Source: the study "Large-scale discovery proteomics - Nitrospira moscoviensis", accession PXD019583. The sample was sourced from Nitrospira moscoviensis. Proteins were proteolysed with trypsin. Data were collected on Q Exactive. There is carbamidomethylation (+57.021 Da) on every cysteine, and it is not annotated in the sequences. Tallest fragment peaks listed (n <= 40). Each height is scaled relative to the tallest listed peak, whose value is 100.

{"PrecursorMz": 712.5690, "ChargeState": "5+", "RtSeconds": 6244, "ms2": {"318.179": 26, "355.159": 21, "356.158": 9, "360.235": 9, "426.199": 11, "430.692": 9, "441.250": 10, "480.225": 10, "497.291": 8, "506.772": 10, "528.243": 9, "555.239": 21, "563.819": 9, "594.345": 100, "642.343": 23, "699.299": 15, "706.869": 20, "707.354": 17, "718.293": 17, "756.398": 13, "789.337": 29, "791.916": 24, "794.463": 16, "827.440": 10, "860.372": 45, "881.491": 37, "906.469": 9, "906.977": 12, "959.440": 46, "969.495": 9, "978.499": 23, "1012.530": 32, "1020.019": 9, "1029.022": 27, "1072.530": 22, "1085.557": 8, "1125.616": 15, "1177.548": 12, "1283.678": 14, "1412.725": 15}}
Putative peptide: AFVPGAEAEYAAVLITGSGTAAVESALMSSIPHGKR
Estimated probability: 99%
Close rivals: -
Modifications: none; Elemental formula: C157H252N42O50S; Theoretical neutral mass: 3557.8188 Da; Mass error: -2.9 ppm; Explained intensity: 70%; Cleavages seen: 18 of 35; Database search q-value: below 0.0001; Species: Nitrospira moscoviensis; Neutral mass: 3557.809 Da; Residues whose order the peaks leave open: A1-V3, P4-A12, V13-L14, G17-S18, G19-T20, S25-A26, S30-I31, G34-R36
Peak annotations:
mz,ion
594.35,y5
881.49,y8
1012.53,y9
1029.02,y21++
318.18,b3
791.92,y15++
978.50,y20++
642.34,y12++
355.16,internal PGAE
555.24,internal PGAEAE
706.87,y13++
794.46,y7
1125.62,y10
1412.73,y13
1283.68,y12
756.40,y14++
1177.55,b12
906.98,y18++ 13C
426.20,internal PGAEA
506.77,y9++
827.44,y16++
441.25,y8++
1020.02,y21-H2O++
969.50,y20-H2O++
360.24,y3
906.47,y18++
1085.56,y22++
497.29,y4